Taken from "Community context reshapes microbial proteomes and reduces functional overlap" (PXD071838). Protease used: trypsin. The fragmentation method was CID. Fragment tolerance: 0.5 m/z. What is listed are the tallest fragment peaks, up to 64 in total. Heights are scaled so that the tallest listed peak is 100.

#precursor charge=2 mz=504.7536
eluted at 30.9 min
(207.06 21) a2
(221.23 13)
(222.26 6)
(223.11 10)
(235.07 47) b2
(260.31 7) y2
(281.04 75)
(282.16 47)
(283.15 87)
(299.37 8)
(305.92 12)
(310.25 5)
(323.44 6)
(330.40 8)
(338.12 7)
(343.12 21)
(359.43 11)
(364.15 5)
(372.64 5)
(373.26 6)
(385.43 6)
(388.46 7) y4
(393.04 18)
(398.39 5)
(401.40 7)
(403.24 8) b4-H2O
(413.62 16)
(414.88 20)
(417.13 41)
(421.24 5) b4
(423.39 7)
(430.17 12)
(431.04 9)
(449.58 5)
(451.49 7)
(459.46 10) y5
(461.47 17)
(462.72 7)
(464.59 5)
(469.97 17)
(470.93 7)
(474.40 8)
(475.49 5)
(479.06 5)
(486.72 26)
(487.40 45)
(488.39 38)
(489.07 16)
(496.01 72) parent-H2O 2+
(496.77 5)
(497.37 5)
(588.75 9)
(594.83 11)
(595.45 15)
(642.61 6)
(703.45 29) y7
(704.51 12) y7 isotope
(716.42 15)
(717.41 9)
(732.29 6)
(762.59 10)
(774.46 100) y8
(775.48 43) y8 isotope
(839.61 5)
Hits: {"AYADEAGALK": "98%"}
Modifications: none | Chemical formula: C44H69N11O16 | Theoretical neutral mass: 1007.4924 Da | Mass error: +0.3 ppm | Intensity explained: 32% | Backbone bonds with an ion: 6 of 9 | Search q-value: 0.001 | Stretches of unproven order: A1-Y2, G7-A8, L9-K10